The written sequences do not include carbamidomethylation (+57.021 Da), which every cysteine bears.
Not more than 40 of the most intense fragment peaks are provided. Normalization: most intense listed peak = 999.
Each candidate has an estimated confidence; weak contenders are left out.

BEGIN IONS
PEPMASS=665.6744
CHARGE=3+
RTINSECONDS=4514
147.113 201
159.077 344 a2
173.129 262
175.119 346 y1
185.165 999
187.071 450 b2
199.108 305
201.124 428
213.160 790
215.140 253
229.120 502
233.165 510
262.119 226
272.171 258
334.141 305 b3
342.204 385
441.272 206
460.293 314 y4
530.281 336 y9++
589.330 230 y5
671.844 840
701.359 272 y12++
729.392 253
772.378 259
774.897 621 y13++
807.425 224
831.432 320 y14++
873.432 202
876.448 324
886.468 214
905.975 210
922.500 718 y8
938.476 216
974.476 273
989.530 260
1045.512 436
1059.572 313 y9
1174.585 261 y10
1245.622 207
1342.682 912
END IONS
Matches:
- GEFLFNIDHGYLEALTR [99%]
Monoisotopic mass: 1993.9898 Da
Share of listed intensity explained: 32%
Cleavages seen: 10 of 16
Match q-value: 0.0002
Residues the ladder does not order: G1-E2, N6-I7, G10-L12, A14-T16

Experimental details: enzyme=trypsin. For these spectra the fragmentation method was HCD.